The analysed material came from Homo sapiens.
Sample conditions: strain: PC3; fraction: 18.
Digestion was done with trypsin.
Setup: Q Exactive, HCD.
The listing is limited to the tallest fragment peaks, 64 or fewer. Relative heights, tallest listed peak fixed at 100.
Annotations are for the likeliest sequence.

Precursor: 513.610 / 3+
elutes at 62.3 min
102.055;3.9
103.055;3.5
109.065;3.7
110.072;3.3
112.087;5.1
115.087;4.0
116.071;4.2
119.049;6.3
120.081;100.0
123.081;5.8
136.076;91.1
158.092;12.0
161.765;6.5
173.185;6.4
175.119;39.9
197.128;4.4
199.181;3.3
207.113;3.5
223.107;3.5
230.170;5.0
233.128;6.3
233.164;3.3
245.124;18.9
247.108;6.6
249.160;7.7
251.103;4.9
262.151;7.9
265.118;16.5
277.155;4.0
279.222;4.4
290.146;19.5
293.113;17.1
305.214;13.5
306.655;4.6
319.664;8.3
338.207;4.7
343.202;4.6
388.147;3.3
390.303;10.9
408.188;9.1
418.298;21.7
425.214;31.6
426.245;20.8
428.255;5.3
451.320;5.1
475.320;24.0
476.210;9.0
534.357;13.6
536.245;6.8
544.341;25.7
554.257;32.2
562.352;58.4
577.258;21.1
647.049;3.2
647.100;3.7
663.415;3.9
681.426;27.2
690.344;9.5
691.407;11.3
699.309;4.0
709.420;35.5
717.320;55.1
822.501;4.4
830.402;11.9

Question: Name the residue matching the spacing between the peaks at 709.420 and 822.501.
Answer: The residue matching the gap of 113.081 is leucine or isoleucine (L/I), residue mass 113.084.

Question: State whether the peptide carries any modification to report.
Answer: Yes, the peptide bears a TMTpro tag on the N-terminus.

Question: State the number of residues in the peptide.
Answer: 10 residues in total.

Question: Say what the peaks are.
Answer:
175.12 → y1 +R
262.15 → y2 +S
425.21 → y3 +Y
554.26 → y4 +E
717.32 → y5 +Y
830.40 → y6 +L
418.30 → b1 +(tmtpro)-L
475.32 → b2 +G
562.35 → b3 +S
709.42 → b4 +F
822.50 → b5 +L
158.09 → y1-NH3
245.12 → y2-NH3
408.19 → y3-NH3
536.25 → y4-H2O
699.31 → y5-H2O
544.34 → b3-H2O
691.41 → b4-H2O
390.30 → a1
534.36 → a3
681.43 → a4
223.11 → YS-CO internal
249.16 → LY-CO internal
251.10 → YS internal
265.12 → YE-CO internal
277.16 → LY internal
293.11 → YE internal
102.06 → imm(E)
112.09 → imm(R-NH3)
120.08 → imm(F)
136.08 → imm(Y)
305.21 → cleaved tag

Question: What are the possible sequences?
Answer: (tmtpro)-LGSFLYEYSR (confidence 0.99)

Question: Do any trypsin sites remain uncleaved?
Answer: Zero missed sites.

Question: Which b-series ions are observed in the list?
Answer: b1, b2, b3, b4 and b5.